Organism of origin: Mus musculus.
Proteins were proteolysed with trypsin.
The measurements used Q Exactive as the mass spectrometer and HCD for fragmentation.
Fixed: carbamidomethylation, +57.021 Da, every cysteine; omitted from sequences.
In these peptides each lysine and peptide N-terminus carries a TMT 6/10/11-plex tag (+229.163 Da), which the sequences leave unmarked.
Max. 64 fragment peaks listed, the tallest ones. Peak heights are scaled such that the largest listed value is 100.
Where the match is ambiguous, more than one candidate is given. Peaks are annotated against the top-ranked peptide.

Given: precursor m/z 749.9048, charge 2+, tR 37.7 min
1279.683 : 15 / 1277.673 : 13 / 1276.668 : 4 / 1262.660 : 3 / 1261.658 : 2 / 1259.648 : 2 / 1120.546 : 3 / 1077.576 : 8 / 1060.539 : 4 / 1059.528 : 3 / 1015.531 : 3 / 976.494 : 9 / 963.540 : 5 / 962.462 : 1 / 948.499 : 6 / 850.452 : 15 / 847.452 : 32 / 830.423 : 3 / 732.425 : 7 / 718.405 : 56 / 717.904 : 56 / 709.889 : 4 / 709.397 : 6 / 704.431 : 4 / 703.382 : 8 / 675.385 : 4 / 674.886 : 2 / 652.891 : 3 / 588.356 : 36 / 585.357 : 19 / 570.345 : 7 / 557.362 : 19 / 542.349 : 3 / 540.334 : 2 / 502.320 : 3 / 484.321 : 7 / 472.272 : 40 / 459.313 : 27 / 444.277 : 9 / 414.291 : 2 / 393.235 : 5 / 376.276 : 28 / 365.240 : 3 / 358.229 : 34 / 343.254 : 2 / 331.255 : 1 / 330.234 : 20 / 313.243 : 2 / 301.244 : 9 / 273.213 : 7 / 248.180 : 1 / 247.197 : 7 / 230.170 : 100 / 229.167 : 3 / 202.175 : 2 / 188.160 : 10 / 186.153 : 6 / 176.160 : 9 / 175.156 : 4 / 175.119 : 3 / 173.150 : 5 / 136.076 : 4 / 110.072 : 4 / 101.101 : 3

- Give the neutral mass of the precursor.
  Applying (m/z − 1.00728) × 2 yields 1497.795 Da.

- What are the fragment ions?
    376.276 y1
  358.229 b1
  472.272 b2
  585.357 b3
  732.425 b4
  847.452 b5
  976.494 b6
  459.313 y2-64
  588.356 y3-64
  703.382 y4-64
  850.452 y5-64
  963.540 y6-64
  1077.576 y7-64
  830.423 b5-17
  1059.528 b7-64
  330.234 a1
  444.277 a2
  557.362 a3
  704.431 a4
  948.499 a6
  717.904 p-64^2
  230.170 cleaved tag
  718.405 p-64^2 13C
  1060.539 b7-64 13C

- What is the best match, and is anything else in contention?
  QNIFDEM[Oxidation]K
Match confidence: high, 99%

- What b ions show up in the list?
  b1, b2, b3, b4, b5 and b6.

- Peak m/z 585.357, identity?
  m/z 585.357: b3, the first 3 residues (QNI), charge 1+.

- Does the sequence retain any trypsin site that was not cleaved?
  It has none.

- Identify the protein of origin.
  Ubiquitin carboxyl-terminal hydrolase 47 (Usp47, Q8BY87), residues 21 to 28.